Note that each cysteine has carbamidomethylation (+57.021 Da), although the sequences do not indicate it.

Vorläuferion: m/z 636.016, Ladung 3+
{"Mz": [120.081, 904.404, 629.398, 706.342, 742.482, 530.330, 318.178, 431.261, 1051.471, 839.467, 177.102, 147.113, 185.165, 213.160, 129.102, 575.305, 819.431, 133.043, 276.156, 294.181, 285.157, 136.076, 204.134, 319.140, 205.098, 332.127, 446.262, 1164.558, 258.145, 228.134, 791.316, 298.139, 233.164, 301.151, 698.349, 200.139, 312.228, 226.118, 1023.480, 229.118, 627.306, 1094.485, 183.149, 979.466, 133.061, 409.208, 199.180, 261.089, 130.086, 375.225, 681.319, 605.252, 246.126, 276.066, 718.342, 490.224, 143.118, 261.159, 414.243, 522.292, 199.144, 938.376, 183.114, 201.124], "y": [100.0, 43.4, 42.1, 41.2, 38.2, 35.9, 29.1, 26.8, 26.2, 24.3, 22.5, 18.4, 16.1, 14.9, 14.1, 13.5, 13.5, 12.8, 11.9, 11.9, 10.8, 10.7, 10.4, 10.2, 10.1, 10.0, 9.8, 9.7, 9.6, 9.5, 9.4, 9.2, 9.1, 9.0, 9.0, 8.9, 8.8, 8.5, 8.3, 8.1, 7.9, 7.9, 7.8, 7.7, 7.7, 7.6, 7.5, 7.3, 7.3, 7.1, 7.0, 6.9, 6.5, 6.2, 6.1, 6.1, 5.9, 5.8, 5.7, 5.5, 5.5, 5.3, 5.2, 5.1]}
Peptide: LPQYTDADFILVVLNGK - confident
Molecular formula: C89H140N20O26 | Intensity explained: 60% | Bonds covered: 10 of 16 | Neutral mass: 1905.026 Da | Termini: one end was not made by the enzyme | Order not fixed by the main ion series: L1-D6, A7-D8
Fragment annotation: 120.081 is F immonium, 129.102 is y1-H2O, 130.086 is y1-NH3, 136.076 is Y immonium, 147.113 is y1, 183.149 is a2, 185.165 is internal-LV-CO, 199.144 is internal-VV, 200.139 is internal-LN-CO, 204.134 is y2, 213.160 is internal-LV, 226.118 is internal-PQ, 228.134 is internal-LN, 233.164 is internal-FI-CO, 261.159 is internal-FI, 285.157 is internal-LNG, 301.151 is y3-NH3, 312.228 is internal-LVV, 318.178 is y3, 431.261 is y4, 530.330 is y5, 629.398 is y6, 718.342 is b6, 742.482 is y7, 904.404 is b8, 1023.480 is a9, 1051.471 is b9, 1164.558 is b10

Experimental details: Enzymatic digestion was performed using trypsin. Setup: Q Exactive HF, HCD.